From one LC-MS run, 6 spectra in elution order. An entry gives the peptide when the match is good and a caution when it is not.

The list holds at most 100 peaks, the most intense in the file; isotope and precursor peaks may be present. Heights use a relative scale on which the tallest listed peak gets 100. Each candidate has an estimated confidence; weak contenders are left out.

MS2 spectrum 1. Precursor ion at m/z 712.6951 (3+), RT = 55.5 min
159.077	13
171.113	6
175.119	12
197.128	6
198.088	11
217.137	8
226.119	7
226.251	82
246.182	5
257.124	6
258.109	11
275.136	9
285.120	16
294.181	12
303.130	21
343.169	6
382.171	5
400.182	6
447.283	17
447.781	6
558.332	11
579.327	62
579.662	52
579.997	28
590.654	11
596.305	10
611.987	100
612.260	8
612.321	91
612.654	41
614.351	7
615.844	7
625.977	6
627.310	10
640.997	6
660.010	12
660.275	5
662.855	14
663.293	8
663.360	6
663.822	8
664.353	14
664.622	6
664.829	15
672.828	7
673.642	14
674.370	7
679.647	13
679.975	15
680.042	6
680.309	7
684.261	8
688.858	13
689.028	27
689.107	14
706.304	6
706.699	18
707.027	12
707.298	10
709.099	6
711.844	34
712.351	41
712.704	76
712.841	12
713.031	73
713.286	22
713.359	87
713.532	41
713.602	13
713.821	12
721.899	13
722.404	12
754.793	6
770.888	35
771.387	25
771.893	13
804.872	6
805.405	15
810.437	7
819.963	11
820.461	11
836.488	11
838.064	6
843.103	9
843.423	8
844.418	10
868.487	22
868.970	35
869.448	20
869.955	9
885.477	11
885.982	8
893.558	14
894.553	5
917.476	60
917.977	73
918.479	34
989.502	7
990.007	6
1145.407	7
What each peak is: 159.077 (b2), 198.088 (b3-H2O), 246.182 (y2), 275.136 (a4), 285.120 (b4-H2O), 294.181 (internal PPV), 303.130 (b4), 382.171 (b5-H2O), 400.182 (b5), 447.283 (y8 2+), 447.781 (y8 2+ iso1), 596.305 (b7), 640.997 (y17 3+), 663.822 (y11-H2O 2+), 672.828 (y11 2+), 680.042 (precursor-H3PO4 3+), 721.899 (y13-H3PO4 2+), 722.404 (y13-H3PO4 2+ iso1), 770.888 (y13 2+), 771.387 (y13 2+ iso1), 771.893 (y13 2+ iso2), 819.963 (y15-H3PO4 2+), 820.461 (y15-H3PO4 2+ iso1), 868.487 (y16-H3PO4 2+), 885.477 (y16-CH4SO 2+), 885.982 (y16-CH4SO 2+ iso1), 893.558 (y8), 894.553 (y8 iso1), 917.476 (y16 2+), 917.977 (y16 2+ iso1), 918.479 (y16 2+ iso2), 989.502 (y18 2+), 990.007 (y18 2+ iso1)
Plausible peptides:
- ASGSPPVPVM[Oxidation]HS[Phospho]PPRPVTVK | highly likely
Modified residues: oxidation on M10 and phosphorylation on S12 | Chemical formula: C91H151N26O29PS

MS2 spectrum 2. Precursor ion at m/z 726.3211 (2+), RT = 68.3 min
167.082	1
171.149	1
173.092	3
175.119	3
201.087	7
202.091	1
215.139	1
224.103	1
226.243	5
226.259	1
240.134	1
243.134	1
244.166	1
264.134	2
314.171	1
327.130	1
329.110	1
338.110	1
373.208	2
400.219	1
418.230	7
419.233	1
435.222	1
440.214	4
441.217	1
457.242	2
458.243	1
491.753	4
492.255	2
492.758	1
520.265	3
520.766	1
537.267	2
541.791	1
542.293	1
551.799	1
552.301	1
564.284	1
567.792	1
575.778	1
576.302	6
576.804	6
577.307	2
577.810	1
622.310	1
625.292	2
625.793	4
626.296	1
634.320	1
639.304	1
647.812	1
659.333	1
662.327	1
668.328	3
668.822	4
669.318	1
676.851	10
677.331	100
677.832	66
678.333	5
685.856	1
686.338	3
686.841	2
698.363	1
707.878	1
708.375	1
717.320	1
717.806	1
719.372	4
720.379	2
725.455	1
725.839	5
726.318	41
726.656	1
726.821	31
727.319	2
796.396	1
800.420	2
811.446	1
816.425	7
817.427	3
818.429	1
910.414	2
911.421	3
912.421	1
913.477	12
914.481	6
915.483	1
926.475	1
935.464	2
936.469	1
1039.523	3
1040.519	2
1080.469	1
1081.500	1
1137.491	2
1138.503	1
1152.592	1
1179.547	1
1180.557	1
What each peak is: 175.119 (y1), 541.791 (y8 2+), 542.293 (y8 2+ iso1), 576.302 (y9-H3PO4 2+), 576.804 (y9-H3PO4 2+ iso1), 577.307 (y9-H3PO4 2+ iso2), 577.810 (y9-H3PO4 2+ iso3), 625.292 (y9 2+), 677.331 (precursor-H3PO4 2+), 677.832 (precursor-H3PO4 2+ iso1), 678.333 (precursor-H3PO4 2+ iso2), 698.363 (y5), 717.320 (precursor-H2O 2+), 717.806 (precursor-NH3 2+), 726.318 (precursor 2+), 726.821 (precursor 2+ iso1), 727.319 (precursor 2+ iso2), 811.446 (y6), 926.475 (y7), 1080.469 (b9-H3PO4), 1179.547 (b10-H3PO4), 1180.557 (b10-H3PO4 iso1)
Plausible peptides:
- SDS[Phospho]RDLYNFVR | almost certain
Modified residues: phosphorylation on S3 | Chemical formula: C59H91N18O23P

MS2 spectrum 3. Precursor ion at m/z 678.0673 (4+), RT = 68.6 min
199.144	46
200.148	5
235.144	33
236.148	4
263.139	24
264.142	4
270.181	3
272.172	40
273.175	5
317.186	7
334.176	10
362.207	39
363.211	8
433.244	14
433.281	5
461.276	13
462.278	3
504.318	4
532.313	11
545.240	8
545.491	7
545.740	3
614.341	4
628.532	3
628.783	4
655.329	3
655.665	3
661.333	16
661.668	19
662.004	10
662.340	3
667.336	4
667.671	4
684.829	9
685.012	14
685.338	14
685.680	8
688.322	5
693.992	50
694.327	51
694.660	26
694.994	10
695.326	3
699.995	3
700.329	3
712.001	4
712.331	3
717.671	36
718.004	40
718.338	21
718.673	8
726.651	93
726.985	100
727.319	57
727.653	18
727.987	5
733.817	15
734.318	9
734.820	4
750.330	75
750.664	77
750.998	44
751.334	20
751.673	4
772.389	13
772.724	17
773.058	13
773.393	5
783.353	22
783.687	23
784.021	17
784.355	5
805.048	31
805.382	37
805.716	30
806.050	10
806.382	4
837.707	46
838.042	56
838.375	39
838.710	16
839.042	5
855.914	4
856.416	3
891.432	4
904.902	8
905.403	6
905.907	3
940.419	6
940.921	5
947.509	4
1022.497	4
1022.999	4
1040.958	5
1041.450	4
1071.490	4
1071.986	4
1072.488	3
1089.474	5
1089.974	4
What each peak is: 199.144 (b2), 200.148 (b2 iso1), 235.144 (internal VY-CO), 236.148 (internal VY-CO iso1), 263.139 (internal VY), 264.142 (internal VY iso1), 272.172 (y2), 273.175 (y2 iso1), 334.176 (internal YVA), 362.207 (b3), 363.211 (b3 iso1), 433.244 (internal VYVA), 433.281 (a4), 461.276 (b4), 462.278 (b4 iso1), 504.318 (a5), 532.313 (b5), 628.532 (y22 4+), 628.783 (y22 4+ iso1), 684.829 (y13-H3PO4 2+), 726.651 (y19 3+), 726.985 (y19 3+ iso1), 727.319 (y19 3+ iso2), 727.653 (y19 3+ iso3), 733.817 (y13 2+), 734.318 (y13 2+ iso1), 734.820 (y13 2+ iso2), 750.330 (y20 3+), 750.664 (y20 3+ iso1), 750.998 (y20 3+ iso2), 751.334 (y20 3+ iso3), 783.353 (y21 3+), 783.687 (y21 3+ iso1), 784.021 (y21 3+ iso2), 784.355 (y21 3+ iso3), 837.707 (y22 3+), 838.042 (y22 3+ iso1), 838.375 (y22 3+ iso2), 838.710 (y22 3+ iso3), 1089.474 (y19 2+), 1089.974 (y19 2+ iso1)
Plausible peptides:
- VVYVAPPRPPS[Phospho]PVREGSEEGSS[Phospho]PR | more likely than not
- VVYVAPPRPPS[Phospho]PVREGSEEGS[Phospho]SPR | less likely
The peaks do not settle the modification site.
Taxon: Arabidopsis thaliana

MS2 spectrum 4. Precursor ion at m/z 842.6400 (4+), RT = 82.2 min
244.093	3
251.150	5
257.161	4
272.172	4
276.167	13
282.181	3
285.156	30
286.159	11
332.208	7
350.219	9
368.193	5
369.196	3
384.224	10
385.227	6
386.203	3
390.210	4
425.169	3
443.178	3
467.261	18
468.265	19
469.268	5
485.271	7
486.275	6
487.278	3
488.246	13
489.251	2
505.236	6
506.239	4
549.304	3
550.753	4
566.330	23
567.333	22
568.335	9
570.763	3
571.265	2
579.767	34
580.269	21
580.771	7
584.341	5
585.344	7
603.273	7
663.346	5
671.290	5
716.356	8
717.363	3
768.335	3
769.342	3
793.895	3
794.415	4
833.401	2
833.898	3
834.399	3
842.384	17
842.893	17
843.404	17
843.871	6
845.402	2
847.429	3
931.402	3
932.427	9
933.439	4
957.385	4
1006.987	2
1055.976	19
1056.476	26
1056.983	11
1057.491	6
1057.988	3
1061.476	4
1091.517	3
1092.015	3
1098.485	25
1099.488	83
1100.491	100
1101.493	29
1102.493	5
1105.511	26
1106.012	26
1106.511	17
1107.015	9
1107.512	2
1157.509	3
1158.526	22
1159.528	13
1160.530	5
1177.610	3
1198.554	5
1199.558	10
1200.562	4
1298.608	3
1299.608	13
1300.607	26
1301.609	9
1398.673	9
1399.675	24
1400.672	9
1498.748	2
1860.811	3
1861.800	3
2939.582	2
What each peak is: 251.150 (b2), 276.167 (y2), 332.208 (b3-H2O), 350.219 (b3), 443.178 (internal PESE), 488.246 (y4), 489.251 (y4 iso1), 570.763 (y10-H2O 2+), 571.265 (y10-H2O 2+ iso1), 579.767 (y10 2+), 580.269 (y10 2+ iso1), 580.771 (y10 2+ iso2), 603.273 (y5), 663.346 (b6), 671.290 (internal PESELD), 716.356 (y6), 717.363 (y6 iso1), 833.898 (b15 2+), 834.399 (b15 2+ iso1), 845.402 (y7), 932.427 (y8), 1006.987 (b19-H3PO4 2+), 1055.976 (b19 2+), 1056.476 (b19 2+ iso1), 1056.983 (b19 2+ iso2), 1057.491 (b19 2+ iso3), 1061.476 (y9), 1105.511 (b20 2+), 1106.012 (b20 2+ iso1), 1106.511 (b20 2+ iso2), 1107.015 (b20 2+ iso3), 1158.526 (y10), 1159.528 (y10 iso1), 1160.530 (y10 iso2)
Plausible peptides:
- HLVPSEPS[Phospho]LQSSPAREEGEVPESELDPDTR | about even
- HLVPSEPSLQSS[Phospho]PAREEGEVPESELDPDTR | less likely
- HLVPSEPSLQS[Phospho]SPAREEGEVPESELDPDTR | less likely
The peaks do not settle the modification site.

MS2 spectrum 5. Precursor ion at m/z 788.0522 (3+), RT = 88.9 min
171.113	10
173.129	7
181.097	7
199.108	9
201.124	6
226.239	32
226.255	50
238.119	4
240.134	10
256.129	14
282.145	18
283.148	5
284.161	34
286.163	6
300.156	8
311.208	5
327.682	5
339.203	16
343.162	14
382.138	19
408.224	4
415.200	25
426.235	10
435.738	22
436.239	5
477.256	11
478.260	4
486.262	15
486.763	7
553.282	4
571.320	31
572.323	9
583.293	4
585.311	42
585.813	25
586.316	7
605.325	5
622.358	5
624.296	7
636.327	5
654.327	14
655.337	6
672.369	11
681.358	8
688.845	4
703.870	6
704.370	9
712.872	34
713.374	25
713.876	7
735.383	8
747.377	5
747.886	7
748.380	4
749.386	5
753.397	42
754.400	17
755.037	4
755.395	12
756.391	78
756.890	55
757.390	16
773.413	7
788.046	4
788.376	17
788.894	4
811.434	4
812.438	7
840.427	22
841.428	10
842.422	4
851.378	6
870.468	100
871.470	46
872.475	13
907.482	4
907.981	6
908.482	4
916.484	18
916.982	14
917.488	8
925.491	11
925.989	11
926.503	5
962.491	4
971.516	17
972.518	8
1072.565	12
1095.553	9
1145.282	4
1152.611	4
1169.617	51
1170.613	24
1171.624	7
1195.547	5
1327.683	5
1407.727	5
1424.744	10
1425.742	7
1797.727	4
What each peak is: 171.113 (internal AV), 173.129 (a2), 181.097 (internal TP-H2O), 199.108 (internal TP), 201.124 (b2), 238.119 (internal PGT-H2O), 240.134 (internal PAA), 256.129 (internal PGT), 282.145 (internal TPT-H2O), 283.148 (internal TPT-H2O iso1), 284.161 (b3-H3PO4), 286.163 (y5 2+), 300.156 (internal TPT), 327.682 (y6-H2O 2+), 339.203 (internal PAAV), 343.162 (internal SPGT), 382.138 (b3), 415.200 (b4-H3PO4), 426.235 (internal PAAVS), 435.738 (y8 2+), 436.239 (y8 2+ iso1), 477.256 (y9-H2O 2+), 486.262 (y9 2+), 486.763 (y9 2+ iso1), 571.320 (y5), 572.323 (y5 iso1), 583.293 (b6-H3PO4), 585.311 (y11 2+), 585.813 (y11 2+ iso1), 586.316 (y11 2+ iso2), 654.327 (b7-H3PO4), 672.369 (y6), 703.870 (y14-H2O 2+), 704.370 (y14-H2O 2+ iso1), 712.872 (y14 2+), 713.374 (y14 2+ iso1), 713.876 (y14 2+ iso2), 747.377 (y15-H2O 2+), 753.397 (b8-H3PO4), 754.400 (b8-H3PO4 iso1), 756.391 (y15 2+), 756.890 (y15 2+ iso1), 757.390 (y15 2+ iso2), 773.413 (y7), 788.046 (precursor 3+), 840.427 (b9-H3PO4), 841.428 (b9-H3PO4 iso1), 851.378 (b8), 870.468 (y8), 871.470 (y8 iso1), 872.475 (y8 iso2), 916.484 (y19-H2O 2+), 916.982 (y19-H2O 2+ iso1), 917.488 (y19-H2O 2+ iso2), 925.491 (y19 2+), 925.989 (y19 2+ iso1), 971.516 (y9), 972.518 (y9 iso1), 1072.565 (y10), 1095.553 (b12-H3PO4), 1169.617 (y11), 1170.613 (y11 iso1), 1171.624 (y11 iso2), 1327.683 (y13), 1424.744 (y14), 1425.742 (y14 iso1)
Plausible peptides:
- SLT[Phospho]MPAAVSPGTPTTPTTPTTPR | more likely than not
- S[Phospho]LTMPAAVSPGTPTTPTTPTTPR | less likely
The peaks do not settle the modification site.

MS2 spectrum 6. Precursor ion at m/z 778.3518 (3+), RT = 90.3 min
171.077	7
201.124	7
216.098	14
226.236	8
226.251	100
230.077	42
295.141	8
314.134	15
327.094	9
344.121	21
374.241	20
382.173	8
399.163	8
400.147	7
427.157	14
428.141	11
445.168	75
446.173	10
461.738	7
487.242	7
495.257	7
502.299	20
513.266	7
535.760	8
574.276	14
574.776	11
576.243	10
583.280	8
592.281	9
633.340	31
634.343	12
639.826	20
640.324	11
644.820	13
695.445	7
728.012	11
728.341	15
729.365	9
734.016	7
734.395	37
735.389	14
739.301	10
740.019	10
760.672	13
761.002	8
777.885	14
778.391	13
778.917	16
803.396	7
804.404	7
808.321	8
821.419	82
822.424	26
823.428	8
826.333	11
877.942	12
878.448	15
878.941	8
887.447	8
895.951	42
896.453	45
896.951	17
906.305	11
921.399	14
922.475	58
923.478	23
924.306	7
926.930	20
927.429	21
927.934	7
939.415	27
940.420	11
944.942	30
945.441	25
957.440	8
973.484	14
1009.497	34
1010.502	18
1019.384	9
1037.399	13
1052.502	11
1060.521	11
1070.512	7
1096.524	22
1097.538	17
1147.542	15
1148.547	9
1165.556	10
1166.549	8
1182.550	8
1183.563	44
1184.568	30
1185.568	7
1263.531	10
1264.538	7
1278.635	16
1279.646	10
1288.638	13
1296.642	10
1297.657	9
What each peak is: 201.124 (internal SI), 216.098 (internal NT), 230.077 (b2), 327.094 (b3-NH3), 344.121 (b3), 374.241 (y3), 427.157 (b4-H2O), 428.141 (b4-NH3), 445.168 (b4), 446.173 (b4 iso1), 461.738 (y8 2+), 502.299 (y4), 583.280 (y11-H2O 2+), 592.281 (y11 2+), 633.340 (y5), 634.343 (y5 iso1), 639.826 (y12-H2O 2+), 640.324 (y12-H2O 2+ iso1), 734.395 (y6), 739.301 (b7-H3PO4), 821.419 (y7), 822.424 (y7 iso1), 823.428 (y7 iso2), 826.333 (b8-H3PO4), 895.951 (y17-H3PO4 2+), 896.453 (y17-H3PO4 2+ iso1), 896.951 (y17-H3PO4 2+ iso2), 906.305 (b8-H2O), 922.475 (y8), 923.478 (y8 iso1), 924.306 (b8), 939.415 (b9-H3PO4), 940.420 (b9-H3PO4 iso1), 944.942 (y17 2+), 945.441 (y17 2+ iso1), 1009.497 (y9), 1010.502 (y9 iso1), 1019.384 (b9-H2O), 1037.399 (b9), 1060.521 (y20-H3PO4 2+), 1096.524 (y10), 1165.556 (y11-H2O), 1166.549 (y11-H2O iso1), 1183.563 (y11), 1184.568 (y11 iso1), 1185.568 (y11 iso2), 1278.635 (y12-H2O), 1279.646 (y12-H2O iso1), 1296.642 (y12), 1297.657 (y12 iso1)
Plausible peptides:
- DNNTPS[Phospho]QSIISSSTSTMQNLK | highly likely
- DNNTPSQS[Phospho]IISSSTSTMQNLK | less likely
The peaks do not settle the modification site.
Modified residues: phosphorylation on S6 | Chemical formula: C90H154N27O41PS

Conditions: The sample derives from Arabidopsis thaliana. Sample details: strain: Col-0; genotype: wild type; material: root; treatment: abscisic acid (ABA); dose: 50 µM; time: 0 min; extract: phosphopeptide enrichment (HAMMOC). Enzyme: trypsin. Run on Q Exactive, fragmented with HCD.